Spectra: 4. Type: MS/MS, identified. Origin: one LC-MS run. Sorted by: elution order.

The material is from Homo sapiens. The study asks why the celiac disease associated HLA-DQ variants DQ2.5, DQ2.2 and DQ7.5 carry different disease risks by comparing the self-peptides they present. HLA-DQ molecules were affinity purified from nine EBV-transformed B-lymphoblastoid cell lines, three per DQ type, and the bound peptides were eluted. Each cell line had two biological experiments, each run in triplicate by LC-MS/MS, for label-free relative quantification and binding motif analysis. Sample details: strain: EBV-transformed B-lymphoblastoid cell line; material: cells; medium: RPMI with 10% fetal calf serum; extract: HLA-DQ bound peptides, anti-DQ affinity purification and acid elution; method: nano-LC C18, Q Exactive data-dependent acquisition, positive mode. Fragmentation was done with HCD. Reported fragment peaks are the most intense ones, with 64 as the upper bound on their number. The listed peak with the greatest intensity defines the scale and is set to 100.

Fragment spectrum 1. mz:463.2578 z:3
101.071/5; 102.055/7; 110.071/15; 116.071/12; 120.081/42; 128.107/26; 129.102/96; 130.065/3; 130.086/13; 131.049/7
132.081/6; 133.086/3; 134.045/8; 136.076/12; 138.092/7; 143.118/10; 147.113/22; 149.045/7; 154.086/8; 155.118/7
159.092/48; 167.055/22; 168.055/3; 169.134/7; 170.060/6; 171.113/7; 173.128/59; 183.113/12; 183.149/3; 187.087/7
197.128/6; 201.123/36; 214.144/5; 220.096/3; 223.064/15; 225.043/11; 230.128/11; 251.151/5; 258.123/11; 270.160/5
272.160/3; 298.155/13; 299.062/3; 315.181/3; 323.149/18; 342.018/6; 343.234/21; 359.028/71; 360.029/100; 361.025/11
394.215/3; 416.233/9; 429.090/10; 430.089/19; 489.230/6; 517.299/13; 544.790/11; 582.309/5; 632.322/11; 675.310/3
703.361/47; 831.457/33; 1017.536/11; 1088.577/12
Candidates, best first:
* VTVAWKADSSPVK 99%
Labelled peaks:
129.102 y1-H2O
130.086 y1-NH3
147.113 y1
159.092 imm(W)
173.128 a2
183.113 b2-H2O
201.123 b2
272.160 int. TVA
343.234 y3
416.233 y8++
517.299 y5
544.790 y10++
632.322 y6
703.361 y7
831.457 y8
1017.536 y9
1088.577 y10

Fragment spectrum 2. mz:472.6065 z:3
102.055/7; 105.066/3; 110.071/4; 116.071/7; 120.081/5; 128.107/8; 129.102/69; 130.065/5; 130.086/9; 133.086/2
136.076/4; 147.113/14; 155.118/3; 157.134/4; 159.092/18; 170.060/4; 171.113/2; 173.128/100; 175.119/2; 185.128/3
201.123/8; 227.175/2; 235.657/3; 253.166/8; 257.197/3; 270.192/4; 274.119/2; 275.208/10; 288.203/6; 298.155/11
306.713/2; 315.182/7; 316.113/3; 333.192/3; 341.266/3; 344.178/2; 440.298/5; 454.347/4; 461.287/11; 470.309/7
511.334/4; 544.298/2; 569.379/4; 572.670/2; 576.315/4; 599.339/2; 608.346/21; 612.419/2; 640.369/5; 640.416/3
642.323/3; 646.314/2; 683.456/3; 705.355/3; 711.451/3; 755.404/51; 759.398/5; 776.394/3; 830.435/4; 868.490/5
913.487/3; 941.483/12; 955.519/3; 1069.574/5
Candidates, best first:
* SILRVAAEDWKK 99%
Labelled peaks:
102.055 imm(E)
129.102 y1-H2O
130.086 y1-NH3
147.113 y1
159.092 imm(W)
171.113 int. VA
173.128 a2
201.123 b2
227.175 int. IL
235.657 b4++
257.197 y2-H2O
270.192 int. LR
275.208 y2
315.182 int. WK
316.113 int. AED
344.178 y5-H2O++
440.298 int. LRVA
461.287 y3
470.309 b4
569.379 b5
576.315 y4
599.339 y10-H2O++
608.346 y10++
612.419 a6
640.416 b6
683.456 a7
705.355 y5
711.451 b7
776.394 y6
955.519 b9

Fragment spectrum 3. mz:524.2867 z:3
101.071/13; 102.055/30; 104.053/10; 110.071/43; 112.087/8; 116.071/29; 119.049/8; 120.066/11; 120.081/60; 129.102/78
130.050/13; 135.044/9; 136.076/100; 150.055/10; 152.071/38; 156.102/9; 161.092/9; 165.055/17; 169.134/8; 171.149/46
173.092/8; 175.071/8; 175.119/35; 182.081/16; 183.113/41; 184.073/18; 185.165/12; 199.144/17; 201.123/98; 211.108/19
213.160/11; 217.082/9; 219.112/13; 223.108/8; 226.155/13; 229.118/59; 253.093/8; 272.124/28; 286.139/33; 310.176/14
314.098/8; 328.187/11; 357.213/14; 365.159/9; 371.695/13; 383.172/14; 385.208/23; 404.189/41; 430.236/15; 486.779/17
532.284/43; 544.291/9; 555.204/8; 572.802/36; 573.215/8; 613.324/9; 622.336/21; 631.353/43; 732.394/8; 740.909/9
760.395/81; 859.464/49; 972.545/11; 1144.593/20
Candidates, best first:
* EVVVGDLVEVKGGDR 99%
Labelled peaks:
102.055 a1
112.087 imm(R-NH3)
171.149 int. VV-CO
175.119 y1
185.165 int. LV-CO
199.144 int. VV
201.123 a2
211.108 b2-H2O
213.160 int. LV
229.118 b2
272.124 int. VGD
286.139 int. GDL
310.176 b3-H2O
328.187 b3
357.213 int. EVK
371.695 y7-H2O++
385.208 int. VGDL
404.189 y4
430.236 y8++
486.779 y9++
532.284 y5
544.291 y10++
572.802 y11++
613.324 y12-H2O++
622.336 y12++
631.353 y6
760.395 y7
859.464 y8
972.545 y9
1144.593 y11

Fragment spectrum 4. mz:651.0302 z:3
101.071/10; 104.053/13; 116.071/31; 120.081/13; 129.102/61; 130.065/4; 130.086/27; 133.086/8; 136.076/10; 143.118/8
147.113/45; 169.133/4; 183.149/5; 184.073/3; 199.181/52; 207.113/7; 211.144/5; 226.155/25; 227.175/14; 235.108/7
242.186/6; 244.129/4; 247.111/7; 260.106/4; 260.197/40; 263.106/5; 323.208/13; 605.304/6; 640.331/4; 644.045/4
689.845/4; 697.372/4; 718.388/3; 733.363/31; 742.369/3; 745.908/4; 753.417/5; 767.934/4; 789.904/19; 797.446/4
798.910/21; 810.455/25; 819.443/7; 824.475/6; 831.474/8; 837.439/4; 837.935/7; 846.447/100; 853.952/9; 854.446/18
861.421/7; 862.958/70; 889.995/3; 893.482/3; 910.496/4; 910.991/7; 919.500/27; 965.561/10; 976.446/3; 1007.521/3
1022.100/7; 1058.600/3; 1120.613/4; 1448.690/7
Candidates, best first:
* LLSFVRDLNQYRADIK 99%
Labelled peaks:
101.071 imm(Q)
120.081 imm(F)
129.102 y1-H2O
130.086 y1-NH3
136.076 imm(Y)
147.113 y1
199.181 a2
207.113 int. SF-CO
227.175 b2
235.108 int. SF
242.186 y2-H2O
260.197 y2
745.908 y12++
753.417 b12++
819.443 y13++
831.474 b7
837.439 b14-H2O++
837.935 b14-NH3++
846.447 b14++
853.952 y14-H2O++
854.446 y14-NH3++
862.958 y14++
893.482 y7
910.496 y15-H2O++
910.991 y15-NH3++
919.500 y15++
1007.521 y8
1058.600 b9
1120.613 y9